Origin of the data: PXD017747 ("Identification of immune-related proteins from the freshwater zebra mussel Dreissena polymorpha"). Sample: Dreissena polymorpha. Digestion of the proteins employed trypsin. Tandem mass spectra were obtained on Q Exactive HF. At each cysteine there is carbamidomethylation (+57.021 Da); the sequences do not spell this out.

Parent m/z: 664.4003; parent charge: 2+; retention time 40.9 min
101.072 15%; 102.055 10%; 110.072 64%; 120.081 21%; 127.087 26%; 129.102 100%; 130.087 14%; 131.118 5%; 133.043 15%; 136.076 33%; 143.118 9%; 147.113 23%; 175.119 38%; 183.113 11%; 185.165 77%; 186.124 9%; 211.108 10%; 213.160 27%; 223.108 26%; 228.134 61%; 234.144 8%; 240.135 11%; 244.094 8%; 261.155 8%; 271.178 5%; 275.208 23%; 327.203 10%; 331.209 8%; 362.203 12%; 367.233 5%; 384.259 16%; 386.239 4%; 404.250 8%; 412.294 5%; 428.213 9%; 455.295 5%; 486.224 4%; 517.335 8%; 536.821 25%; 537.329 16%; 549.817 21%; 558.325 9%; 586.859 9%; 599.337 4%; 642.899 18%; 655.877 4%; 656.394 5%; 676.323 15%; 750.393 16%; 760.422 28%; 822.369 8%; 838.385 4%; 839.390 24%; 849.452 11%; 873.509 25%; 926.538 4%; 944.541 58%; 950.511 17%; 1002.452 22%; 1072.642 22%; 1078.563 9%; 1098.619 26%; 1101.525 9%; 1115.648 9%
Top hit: LVK[Carbamyl]AINELEKK - probable
PTMs: carbamylation on K3
Chemical formula: C59H106N16O18
Precursor mass error: -0.8 ppm
Explained intensity: 44%
Backbone bonds with an ion: 8 of 10
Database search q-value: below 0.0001
Source protein: Arginine kinase (DPMN_045310, A0A9D4I1A3)
Residues: 652-662
Taxon: Dreissena polymorpha
Observed mass: 1326.786 Da
Ions assigned:
101.072 15% <?>; 102.055 10% <immonium E>; 110.072 64% <?>; 120.081 21% <?>; 127.087 26% <?>; 129.102 100% <y1-H2O>; 130.087 14% <y1-NH3>; 131.118 5% <?>; 133.043 15% <?>; 136.076 33% <?>; 143.118 9% <?>; 147.113 23% <y1>; 175.119 38% <?>; 183.113 11% <?>; 185.165 77% <a2>; 186.124 9% <?>; 211.108 10% <?>; 213.160 27% <b2>; 223.108 26% <?>; 228.134 61% <?>; 234.144 8% <?>; 240.135 11% <?>; 244.094 8% <?>; 261.155 8% <?>; 271.178 5% <?>; 275.208 23% <y2>; 327.203 10% <?>; 331.209 8% <?>; 362.203 12% <?>; 367.233 5% <b3-NH3>; 384.259 16% <b3>; 386.239 4% <y3-H2O>; 404.250 8% <y3>; 412.294 5% <?>; 428.213 9% <AINE internal>; 455.295 5% <b4>; 486.224 4% <?>; 517.335 8% <y4>; 536.821 25% <?>; 537.329 16% <?>; 549.817 21% <y9-NH3(2+)>; 558.325 9% <y9(2+)>; 586.859 9% <?>; 599.337 4% <?>; 642.899 18% <?>; 655.877 4% <?>; 656.394 5% <?>; 676.323 15% <?>; 750.393 16% <?>; 760.422 28% <y6>; 822.369 8% <?>; 838.385 4% <?>; 839.390 24% <?>; 849.452 11% <?>; 873.509 25% <y7>; 926.538 4% <y8-H2O>; 944.541 58% <y8>; 950.511 17% <?>; 1002.452 22% <?>; 1072.642 22% <?>; 1078.563 9% <?>; 1098.619 26% <y9-NH3>; 1101.525 9% <?>; 1115.648 9% <y9>